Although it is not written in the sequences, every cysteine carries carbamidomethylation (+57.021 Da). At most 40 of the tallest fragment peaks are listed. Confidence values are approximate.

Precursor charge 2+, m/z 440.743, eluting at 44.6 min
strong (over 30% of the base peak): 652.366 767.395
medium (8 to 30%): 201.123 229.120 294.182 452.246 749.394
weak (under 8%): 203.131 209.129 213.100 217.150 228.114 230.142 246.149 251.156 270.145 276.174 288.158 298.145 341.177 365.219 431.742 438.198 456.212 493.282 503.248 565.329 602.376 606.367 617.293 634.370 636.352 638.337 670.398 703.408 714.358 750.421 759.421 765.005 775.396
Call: IDSLSAFK
Certainty: toss-up
Alternatives: IDSISAFK, long shot
Leucine and isoleucine cannot be told apart here.
Measured neutral mass: 879.471 Da
Fragment ions, assuming the first: 294.182 = y2 | 365.219 = y3 | 452.246 = y4 | 565.329 = y5 | 652.366 = y6 | 767.395 = y7 | 229.120 = b2 | 749.394 = y7-H2O | 298.145 = b3-H2O | 201.123 = a2 | 288.158 = a3 | 431.742 = parent-H2O²⁺

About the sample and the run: Sample: Oncorhynchus mykiss. Sample conditions: material: posterior intestinal mucosa; treatment: Yersinia ruckeri biotype 1 (CSF007-82) bath exposure; time: 3 days post exposure; extract: FASP tryptic digest. The protease used was trypsin. Instrument | TripleTOF 5600.